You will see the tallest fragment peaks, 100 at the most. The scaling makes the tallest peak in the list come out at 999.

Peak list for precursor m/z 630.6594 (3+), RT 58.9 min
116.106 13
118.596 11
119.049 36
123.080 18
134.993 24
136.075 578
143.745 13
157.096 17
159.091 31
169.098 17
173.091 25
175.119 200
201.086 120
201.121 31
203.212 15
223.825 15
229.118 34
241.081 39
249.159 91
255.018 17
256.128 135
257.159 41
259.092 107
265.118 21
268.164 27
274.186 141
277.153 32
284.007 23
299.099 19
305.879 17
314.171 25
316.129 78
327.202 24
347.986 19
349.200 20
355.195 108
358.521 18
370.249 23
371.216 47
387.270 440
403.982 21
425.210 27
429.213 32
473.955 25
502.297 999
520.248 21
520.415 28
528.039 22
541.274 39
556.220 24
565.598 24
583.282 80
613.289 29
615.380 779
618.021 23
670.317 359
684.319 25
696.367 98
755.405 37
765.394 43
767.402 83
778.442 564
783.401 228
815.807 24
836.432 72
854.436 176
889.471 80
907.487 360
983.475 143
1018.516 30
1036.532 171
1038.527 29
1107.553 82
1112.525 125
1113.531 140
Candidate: SPAVWELAEEYLDIVR (almost certain, 99%)
Modifications: none; Mass error: -0.4 ppm; Bond coverage: 13 of 15; From protein: tRNA-dihydrouridine(16/17) synthase [NAD(P)(+)]-like (DUS1L, Q6P1R4); Protein positions: 246-261; Organism: Homo sapiens; Residues whose order the peaks leave open: S1-A3
Interpreted peaks: y4 = 502.297; y5 = 615.380; Y immonium = 136.075; y6 = 778.442; y3 = 387.270; y7 = 907.487; b6 = 670.317; b7 = 783.401; y1 = 175.119; b8 = 854.436; y8 = 1036.532; b9 = 983.475; y2 = 274.186; b10 M+1 = 1113.531; b3 = 256.128; b10 = 1112.525; AE internal = 201.086; b4 = 355.195; EE internal = 259.092; PAVWEL internal = 696.367; YL-CO internal = 249.159; y9 = 1107.553; y7-H2O = 889.471; PAVWE internal = 583.282; WE internal = 316.129; b8-H2O = 836.432; b7-H2O = 765.394; y2-NH3 = 257.159; b5 = 541.274; EE-H2O internal = 241.081; a7 = 755.405; LD internal = 229.118; YL internal = 277.153; WEL internal = 429.213; LD-CO internal = 201.121; W immonium = 159.091; y8-H2O = 1018.516; PAV internal = 268.164; AE-CO internal = 173.091; ELA internal = 314.171; a4 = 327.202; y3-NH3 = 370.249; PA internal = 169.098; a2 = 157.096

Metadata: The sample material stems from Homo sapiens. Digestion: trypsin. The peptide ions were fragmented by HCD.